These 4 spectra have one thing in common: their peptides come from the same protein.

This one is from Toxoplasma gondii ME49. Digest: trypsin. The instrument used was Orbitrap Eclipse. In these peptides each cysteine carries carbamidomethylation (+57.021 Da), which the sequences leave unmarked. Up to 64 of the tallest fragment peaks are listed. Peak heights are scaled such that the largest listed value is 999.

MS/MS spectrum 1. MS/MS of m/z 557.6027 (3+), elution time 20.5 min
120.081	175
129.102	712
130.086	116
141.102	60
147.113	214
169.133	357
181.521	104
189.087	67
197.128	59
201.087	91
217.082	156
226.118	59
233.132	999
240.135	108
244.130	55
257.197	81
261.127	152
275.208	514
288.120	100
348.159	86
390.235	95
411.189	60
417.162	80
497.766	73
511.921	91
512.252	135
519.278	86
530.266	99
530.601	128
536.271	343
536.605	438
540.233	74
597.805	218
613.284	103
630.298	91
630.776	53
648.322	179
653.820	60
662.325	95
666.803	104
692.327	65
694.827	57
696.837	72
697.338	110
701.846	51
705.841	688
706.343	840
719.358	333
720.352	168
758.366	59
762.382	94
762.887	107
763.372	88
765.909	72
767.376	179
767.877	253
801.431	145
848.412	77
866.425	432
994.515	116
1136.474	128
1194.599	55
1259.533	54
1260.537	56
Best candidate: M[Oxidation]ISEAEKFAEEDKK
P(correct): 99%
Fragment assignments: 120.081 (imm. F) | 129.102 (y1-H2O) | 130.086 (y1-NH3) | 147.113 (y1) | 189.087 (internal SE-CO) | 197.128 (b2-CH4SO) | 201.087 (internal EA) | 217.082 (internal SE) | 233.132 (a2) | 244.130 (internal DK) | 257.197 (y2-H2O) | 261.127 (b2) | 275.208 (y2) | 288.120 (internal SEA) | 348.159 (b3) | 390.235 (y3) | 417.162 (internal SEAE) | 497.766 (y8²⁺) | 519.278 (y4) | 536.271 (prec-CH4SO³⁺) | 536.605 (prec-CH4SO³⁺ iso1) | 597.805 (y10²⁺) | 613.284 (b6-CH4SO) | 648.322 (y5) | 662.325 (y11²⁺) | 696.837 (y12-H2O²⁺) | 697.338 (y12-H2O²⁺ iso1) | 705.841 (y12²⁺) | 706.343 (y12²⁺ iso1) | 719.358 (y6) | 762.382 (y13²⁺) | 762.887 (y13²⁺ iso1) | 848.412 (y7-H2O) | 866.425 (y7) | 994.515 (y8) | 1194.599 (y10)

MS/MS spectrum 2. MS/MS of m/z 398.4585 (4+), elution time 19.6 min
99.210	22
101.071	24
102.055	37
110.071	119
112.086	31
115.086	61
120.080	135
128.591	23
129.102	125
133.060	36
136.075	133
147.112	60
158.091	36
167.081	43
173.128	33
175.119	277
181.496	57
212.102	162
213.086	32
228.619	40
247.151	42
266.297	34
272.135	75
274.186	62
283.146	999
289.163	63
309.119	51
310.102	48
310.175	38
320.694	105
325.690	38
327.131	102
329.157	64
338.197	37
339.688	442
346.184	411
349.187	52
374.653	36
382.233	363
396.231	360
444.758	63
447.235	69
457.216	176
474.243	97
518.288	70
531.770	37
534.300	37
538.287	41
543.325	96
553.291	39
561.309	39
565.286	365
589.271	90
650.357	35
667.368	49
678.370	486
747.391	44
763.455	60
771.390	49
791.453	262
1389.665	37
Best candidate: HGRVDIIPNDQGNR
P(correct): 99%
Fragment assignments: 101.071 (imm. Q) | 110.071 (imm. H) | 112.086 (imm. R-NH3) | 158.091 (y1-NH3) | 175.119 (y1) | 212.102 (internal PN) | 272.135 (y2-NH3) | 283.146 (b5²⁺) | 289.163 (y2) | 327.131 (internal PND) | 329.157 (y3-NH3) | 339.688 (b6²⁺) | 346.184 (y3) | 396.231 (b7²⁺) | 444.758 (b8²⁺) | 457.216 (y4-NH3) | 474.243 (y4) | 565.286 (b5) | 589.271 (y5) | 678.370 (b6) | 763.455 (a7) | 791.453 (b7)

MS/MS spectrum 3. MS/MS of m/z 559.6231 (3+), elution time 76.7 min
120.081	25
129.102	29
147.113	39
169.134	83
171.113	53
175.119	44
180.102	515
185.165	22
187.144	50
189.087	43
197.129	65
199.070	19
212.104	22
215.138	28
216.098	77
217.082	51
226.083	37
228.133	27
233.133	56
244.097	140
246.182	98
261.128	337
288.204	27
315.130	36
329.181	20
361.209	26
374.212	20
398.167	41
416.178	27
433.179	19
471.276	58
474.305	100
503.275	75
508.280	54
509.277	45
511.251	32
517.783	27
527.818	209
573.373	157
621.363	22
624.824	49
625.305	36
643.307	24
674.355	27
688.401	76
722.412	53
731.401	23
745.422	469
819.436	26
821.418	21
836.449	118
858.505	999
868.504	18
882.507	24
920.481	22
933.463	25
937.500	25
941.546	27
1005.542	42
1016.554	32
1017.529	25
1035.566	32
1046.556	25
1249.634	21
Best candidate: NEATINPTNTLFDVK
P(correct): 99%
Fragment assignments: 120.081 (imm. F) | 129.102 (y1-H2O) | 147.113 (y1) | 216.098 (a2) | 226.083 (b2-H2O) | 244.097 (b2) | 246.182 (y2) | 315.130 (b3) | 329.181 (internal TIN) | 361.209 (y3) | 398.167 (b4-H2O) | 416.178 (b4) | 508.280 (y4) | 511.251 (b5-H2O) | 517.783 (y9²⁺) | 621.363 (y5) | 625.305 (b6-H2O) | 643.307 (b6) | 674.355 (internal PTNTLF) | 722.412 (y6) | 819.436 (y7-NH3) | 836.449 (y7) | 920.481 (y8-NH3) | 937.500 (y8) | 1016.554 (y9-H2O) | 1017.529 (y9-NH3)

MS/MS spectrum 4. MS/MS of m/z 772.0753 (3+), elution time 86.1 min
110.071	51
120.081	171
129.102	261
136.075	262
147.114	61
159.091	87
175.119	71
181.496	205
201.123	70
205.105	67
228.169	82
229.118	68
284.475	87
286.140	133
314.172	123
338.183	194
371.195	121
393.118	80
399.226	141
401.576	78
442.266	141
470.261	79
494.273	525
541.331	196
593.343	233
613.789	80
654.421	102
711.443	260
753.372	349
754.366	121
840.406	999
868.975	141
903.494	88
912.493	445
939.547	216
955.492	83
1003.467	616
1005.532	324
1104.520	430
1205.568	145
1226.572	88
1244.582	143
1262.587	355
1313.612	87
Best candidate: VKDVVIGIDLGTTYSCVGVYR
P(correct): 99%
Fragment assignments: 136.075 (imm. Y) | 175.119 (y1) | 201.123 (internal ID-CO) | 228.169 (b2) | 229.118 (internal ID) | 286.140 (internal GID) | 314.172 (internal DVV) | 338.183 (y2) | 399.226 (internal IGID) | 442.266 (b4) | 494.273 (y4) | 541.331 (b5) | 593.343 (y5) | 654.421 (b6) | 711.443 (b7) | 753.372 (y6) | 840.406 (y7) | 939.547 (b9) | 1003.467 (y8) | 1104.520 (y9) | 1205.568 (y10) | 1244.582 (y11-H2O) | 1262.587 (y11)

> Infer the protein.
Chaperonin protein BiP (TGME49_311720, A0A125YJG5).

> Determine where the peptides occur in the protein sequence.
VKDVVIGIDLGTTYSCVGVYR (37-57), HGRVDIIPNDQGNR (58-71), NEATINPTNTLFDVK (92-106), MISEAEKFAEEDKK (548-561).

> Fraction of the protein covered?
64 of 668 residues, which is 10%.